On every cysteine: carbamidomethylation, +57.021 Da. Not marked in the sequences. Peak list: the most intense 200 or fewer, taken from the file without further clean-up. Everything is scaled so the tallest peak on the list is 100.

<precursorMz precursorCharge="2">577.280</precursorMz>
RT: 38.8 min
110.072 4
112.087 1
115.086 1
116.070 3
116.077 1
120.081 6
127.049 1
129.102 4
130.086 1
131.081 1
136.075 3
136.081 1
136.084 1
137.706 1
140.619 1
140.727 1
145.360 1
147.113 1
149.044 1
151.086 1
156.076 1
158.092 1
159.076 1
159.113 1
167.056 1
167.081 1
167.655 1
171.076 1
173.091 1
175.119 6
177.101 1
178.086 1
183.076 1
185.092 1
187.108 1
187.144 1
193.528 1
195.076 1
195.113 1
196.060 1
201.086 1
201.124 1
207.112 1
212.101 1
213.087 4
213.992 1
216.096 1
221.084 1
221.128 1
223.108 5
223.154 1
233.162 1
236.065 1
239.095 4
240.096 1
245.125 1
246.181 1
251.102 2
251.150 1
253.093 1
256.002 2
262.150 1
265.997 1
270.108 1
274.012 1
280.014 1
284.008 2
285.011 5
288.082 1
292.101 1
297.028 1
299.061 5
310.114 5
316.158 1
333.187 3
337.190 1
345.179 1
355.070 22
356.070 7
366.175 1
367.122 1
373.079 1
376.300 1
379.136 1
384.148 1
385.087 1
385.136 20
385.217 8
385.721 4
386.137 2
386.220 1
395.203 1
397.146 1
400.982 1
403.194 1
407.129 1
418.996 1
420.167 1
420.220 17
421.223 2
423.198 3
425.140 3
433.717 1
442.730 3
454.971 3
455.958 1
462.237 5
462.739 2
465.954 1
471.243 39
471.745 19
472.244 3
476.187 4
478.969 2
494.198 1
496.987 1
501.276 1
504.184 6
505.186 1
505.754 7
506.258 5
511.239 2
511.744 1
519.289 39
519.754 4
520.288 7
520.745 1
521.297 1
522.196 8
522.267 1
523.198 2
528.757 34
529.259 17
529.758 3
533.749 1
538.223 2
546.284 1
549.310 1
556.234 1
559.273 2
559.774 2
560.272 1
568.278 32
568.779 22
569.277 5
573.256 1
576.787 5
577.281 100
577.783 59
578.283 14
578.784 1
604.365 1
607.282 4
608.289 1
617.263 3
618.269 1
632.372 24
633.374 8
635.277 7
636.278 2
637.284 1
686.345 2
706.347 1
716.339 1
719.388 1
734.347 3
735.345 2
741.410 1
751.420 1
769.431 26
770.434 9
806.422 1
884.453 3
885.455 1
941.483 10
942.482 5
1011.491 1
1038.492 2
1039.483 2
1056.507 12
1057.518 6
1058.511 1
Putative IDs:
1) PN[+0.9840]GDHIVSASR [90%]
PTMs: deamidation on N2
Chemical formula: C47H76N16O18
Calculated mass: 1152.5524 Da
Explained intensity: 81%
Backbone bonds with an ion: 10 of 10
Peak labels:
  110.072 imm. H
  112.087 imm. R-NH3
  131.081 SA-CO internal
  158.092 y_1-NH3
  159.076 SA internal
  159.113 VS-CO internal
  175.119 y_1
  185.092 a_2
  187.108 VS internal
  195.076 b_2-H2O
  196.060 b_2-NH3
  213.087 b_2
  223.154 HI-CO internal
  245.125 y_2-NH3
  251.150 HI internal
  253.093 DH internal
  262.150 y_2
  270.108 b_3
  288.082 N[+0.9840]GD internal
  310.114 GDH internal
  316.158 y_3-NH3
  333.187 y_3
  345.179 VSAS internal
  366.175 DHI internal
  367.122 b_4-H2O
  385.136 b_4
  385.217 y_7²⁺
  385.721 y_7²⁺ isotope
  386.137 b_4 isotope
  386.220 y_7²⁺ 2nd isotope
  403.194 y_4-NH3
  420.220 y_4
  421.223 y_4 isotope
  423.198 GDHI internal
  425.140 N[+0.9840]GDH internal
  442.730 y_8²⁺
  462.237 y_9-H2O²⁺
  462.739 y_9-H2O²⁺ isotope
  471.243 y_9²⁺
  471.745 y_9²⁺ isotope
  472.244 y_9²⁺ 2nd isotope
  494.198 a_5
  501.276 y_5-H2O
  504.184 b_5-H2O
  505.186 b_5-H2O isotope
  519.289 y_5
  519.754 y_10-H2O²⁺
  520.288 y_5 isotope
  522.196 b_5
  523.198 b_5 isotope
  528.757 y_10²⁺
  529.259 y_10²⁺ isotope
  529.758 y_10²⁺ 2nd isotope
  568.278 p-H2O²⁺
  568.779 p-H2O²⁺ isotope
  569.277 p-H2O²⁺ 2nd isotope
  577.281 p²⁺
  577.783 p²⁺ isotope
  578.283 p²⁺ 2nd isotope
  578.784 p²⁺ 3rd isotope
  607.282 a_6
  608.289 a_6 isotope
  617.263 b_6-H2O
  618.269 b_6-H2O isotope
  632.372 y_6
  633.374 y_6 isotope
  635.277 b_6
  636.278 b_6 isotope
  637.284 b_6 2nd isotope
  706.347 a_7
  716.339 b_7-H2O
  734.347 b_7
  735.345 b_7 isotope
  751.420 y_7-H2O
  769.431 y_7
  770.434 y_7 isotope
  884.453 y_8
  885.455 y_8 isotope
  941.483 y_9
  942.482 y_9 isotope
  1038.492 y_10-H2O
  1056.507 y_10
  1057.518 y_10 isotope

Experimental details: The analysed material came from Homo sapiens. The data were collected using HCD fragmentation.